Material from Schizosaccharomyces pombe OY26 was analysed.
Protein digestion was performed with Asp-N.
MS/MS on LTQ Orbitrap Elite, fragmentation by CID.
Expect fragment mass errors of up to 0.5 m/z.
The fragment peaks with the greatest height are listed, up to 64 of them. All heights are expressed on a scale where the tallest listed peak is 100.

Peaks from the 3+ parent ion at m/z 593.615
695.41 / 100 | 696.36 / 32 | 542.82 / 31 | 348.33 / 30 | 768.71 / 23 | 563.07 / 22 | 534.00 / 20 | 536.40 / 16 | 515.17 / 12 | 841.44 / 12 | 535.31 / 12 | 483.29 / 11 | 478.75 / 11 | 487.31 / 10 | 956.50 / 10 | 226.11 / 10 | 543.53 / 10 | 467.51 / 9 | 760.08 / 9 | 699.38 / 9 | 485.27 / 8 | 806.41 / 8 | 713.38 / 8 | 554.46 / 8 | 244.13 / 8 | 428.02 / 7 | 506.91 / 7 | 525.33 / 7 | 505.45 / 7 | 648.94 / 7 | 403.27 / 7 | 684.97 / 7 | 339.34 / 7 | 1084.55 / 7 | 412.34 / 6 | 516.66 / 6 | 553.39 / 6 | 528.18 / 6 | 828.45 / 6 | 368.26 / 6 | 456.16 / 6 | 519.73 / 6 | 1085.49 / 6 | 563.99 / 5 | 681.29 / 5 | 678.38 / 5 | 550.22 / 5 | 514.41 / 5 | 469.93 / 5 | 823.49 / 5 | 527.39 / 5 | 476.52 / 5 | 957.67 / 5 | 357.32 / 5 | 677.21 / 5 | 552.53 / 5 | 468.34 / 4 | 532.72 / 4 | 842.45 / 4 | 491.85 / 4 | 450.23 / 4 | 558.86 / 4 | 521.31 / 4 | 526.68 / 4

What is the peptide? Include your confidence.
1) DKPAASEEQQPLQNHS 99%

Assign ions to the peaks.
226.11 (b2-H2O or y2-NH3) | 244.13 (b2) | 348.33 (y6++) | 357.32 (y3) | 467.51 (y8-H2O++) | 476.52 (y8++) | 478.75 (b9++) | 483.29 (b5) | 485.27 (y4) | 534.00 (b10-H2O++) | 542.82 (b10++) | 648.94 (y11++) | 678.38 (y6-NH3) | 695.41 (y6) | 696.36 (y6 M+1) | 699.38 (b7) | 760.08 (b14-H2O++ or y14-NH3++) | 768.71 (y14++ or b14++) | 806.41 (y7-NH3) | 823.49 (y7) | 828.45 (b8) | 956.50 (b9) | 957.67 (b9 M+1) | 1084.55 (b10) | 1085.49 (b10 M+1)

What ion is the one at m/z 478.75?
m/z 478.75 = b9++; the first 9 residues (DKPAASEEQ), charge 2+.

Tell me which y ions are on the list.
y3, y4, y6, y7, y8 and y11.

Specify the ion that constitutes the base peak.
m/z: 695.41 | Ion: y6 | Description: the last 6 residues (PLQNHS), charge 1+

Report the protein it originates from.
Pre-mRNA-splicing factor srp2 (srp2, P78814), residues 335 to 350.